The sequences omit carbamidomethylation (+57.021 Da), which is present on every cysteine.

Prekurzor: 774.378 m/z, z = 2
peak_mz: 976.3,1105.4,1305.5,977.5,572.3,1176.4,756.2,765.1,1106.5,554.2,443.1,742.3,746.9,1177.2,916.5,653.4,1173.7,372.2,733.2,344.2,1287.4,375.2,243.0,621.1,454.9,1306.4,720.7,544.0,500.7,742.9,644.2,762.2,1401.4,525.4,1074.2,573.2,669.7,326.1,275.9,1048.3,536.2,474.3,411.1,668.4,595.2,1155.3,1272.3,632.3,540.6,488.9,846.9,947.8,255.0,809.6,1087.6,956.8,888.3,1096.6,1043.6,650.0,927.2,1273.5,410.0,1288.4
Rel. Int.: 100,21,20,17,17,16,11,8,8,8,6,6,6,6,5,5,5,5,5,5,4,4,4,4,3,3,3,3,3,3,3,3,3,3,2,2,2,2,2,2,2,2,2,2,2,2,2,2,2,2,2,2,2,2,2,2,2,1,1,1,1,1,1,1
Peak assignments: y2+ +EK 275.9, y3+ +V 375.2, y5+ +FV 621.1, y8+ +PEE 976.3, y9+ +E 1105.4, y10+ +A 1176.4, y11+ +E 1305.5, y11++ 653.4, b2+ +VE(+14.02) 243.0, b3+ +E 372.2, b4+ +A 443.1, b5+ +E 572.3, b9+ 1074.2, b10+ +V 1173.7, b12+ +VE 1401.4, y6-NH3+ 733.2, y11-H2O+ 1287.4, b5-H2O+ 554.2, a3+ 344.2, precursor-H2O++ 765.1, b5+ iso1 573.2, y8+ iso1 977.5, y9+ iso1 1106.5, y11+ iso1 1306.4
Putative IDs:
1. VE(+14.02)EAEPEEFVVEK (0.90)
Elemental formula: C69H106N14O26
Monoisotopic mass: 1546.7403 Da
Explained intensity: 73%
Source protein: Chromobox protein homolog 3 (CBX3, Q13185)
Protein positions: 22-34
Order not fixed by the main ion series: V1-E2, P6-E8

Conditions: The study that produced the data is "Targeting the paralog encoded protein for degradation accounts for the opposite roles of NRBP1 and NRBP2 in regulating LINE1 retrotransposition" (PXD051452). The specimen is from Homo sapiens. Sample conditions: strain: MCF-7; material: cells; extract: immunoprecipitate, in-gel trypsin digest. Enzymatic digestion was performed using trypsin. Fragment tolerance: 0.5 m/z.